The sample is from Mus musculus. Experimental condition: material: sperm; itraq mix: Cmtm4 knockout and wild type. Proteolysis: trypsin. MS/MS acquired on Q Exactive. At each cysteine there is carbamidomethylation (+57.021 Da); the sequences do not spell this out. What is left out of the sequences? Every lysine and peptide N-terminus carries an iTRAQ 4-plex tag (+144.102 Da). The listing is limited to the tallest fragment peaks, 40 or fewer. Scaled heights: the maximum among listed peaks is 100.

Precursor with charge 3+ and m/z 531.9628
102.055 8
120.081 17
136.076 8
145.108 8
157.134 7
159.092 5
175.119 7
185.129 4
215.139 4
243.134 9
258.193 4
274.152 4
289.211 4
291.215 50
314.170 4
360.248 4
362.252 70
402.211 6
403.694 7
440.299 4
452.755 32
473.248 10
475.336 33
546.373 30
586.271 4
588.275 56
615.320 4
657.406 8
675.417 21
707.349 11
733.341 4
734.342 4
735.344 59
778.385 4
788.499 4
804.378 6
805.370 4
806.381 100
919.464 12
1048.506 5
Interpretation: EQADFAIEALAK [low, 50%]; alternatively EQADFALEALAK [low, 50%]
Leucine and isoleucine cannot be told apart here.
Fragment annotation, assuming the first:
102.055 8 Imm-E
120.081 17 Imm-F
136.076 8 ?
145.108 8 whole tag
157.134 7 internal-AI-CO
159.092 5 ?
175.119 7 ?
185.129 4 internal-AI
215.139 4 internal-IE-CO
243.134 9 internal-IE
258.193 4 ?
274.152 4 b1
289.211 4 ?
291.215 50 y1
314.170 4 internal-AIE
360.248 4 ?
362.252 70 y2
402.211 6 b2
403.694 7 ?
440.299 4 ?
452.755 32 ?
473.248 10 b3
475.336 33 y3
546.373 30 y4
586.271 4 ?
588.275 56 b4
615.320 4 ?
657.406 8 y5-H2O
675.417 21 y5
707.349 11 a5
733.341 4 ?
734.342 4 ?
735.344 59 b5
778.385 4 a6
788.499 4 y6
804.378 6 ?
805.370 4 ?
806.381 100 b6
919.464 12 b7
1048.506 5 b8